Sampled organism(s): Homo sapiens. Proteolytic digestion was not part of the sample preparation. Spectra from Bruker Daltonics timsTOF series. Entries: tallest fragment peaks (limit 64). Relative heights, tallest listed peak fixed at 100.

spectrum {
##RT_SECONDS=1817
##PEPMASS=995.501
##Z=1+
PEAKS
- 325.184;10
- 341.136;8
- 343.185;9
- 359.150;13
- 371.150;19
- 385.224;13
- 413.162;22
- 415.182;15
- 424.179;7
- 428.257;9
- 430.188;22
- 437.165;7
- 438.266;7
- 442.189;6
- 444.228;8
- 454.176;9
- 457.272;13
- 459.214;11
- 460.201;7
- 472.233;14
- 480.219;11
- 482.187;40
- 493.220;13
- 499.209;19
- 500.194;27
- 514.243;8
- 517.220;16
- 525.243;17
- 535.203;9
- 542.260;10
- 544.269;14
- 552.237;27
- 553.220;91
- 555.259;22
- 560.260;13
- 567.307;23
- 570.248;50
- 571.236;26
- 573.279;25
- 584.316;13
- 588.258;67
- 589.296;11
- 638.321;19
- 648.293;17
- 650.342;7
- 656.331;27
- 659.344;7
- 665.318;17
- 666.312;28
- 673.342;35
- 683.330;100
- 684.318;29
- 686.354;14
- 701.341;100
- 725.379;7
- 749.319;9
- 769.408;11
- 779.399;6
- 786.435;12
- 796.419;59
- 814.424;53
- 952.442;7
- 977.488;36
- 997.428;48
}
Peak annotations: 359.150 b3+; 413.162 b4-NH3+; 430.188 b4+; 499.209 b5-H2O+; 500.194 b5-NH3+; 517.220 b5+; 560.260 a6+; 570.248 b6-H2O+; 571.236 b6-NH3+; 588.258 b6+; 673.342 a7+; 683.330 b7-H2O+; 684.318 b7-NH3+; 701.341 b7+; 786.435 a8+; 796.419 b8-H2O+; 814.424 b8+; 977.488 prec-H2O+
Rank 1: QTEASALLY
How sure: confident
PTMs: none; Elemental formula: C44H70N10O16; Calculated mass: 994.4971 Da; Share of listed intensity explained: 49%; Organism: Homo sapiens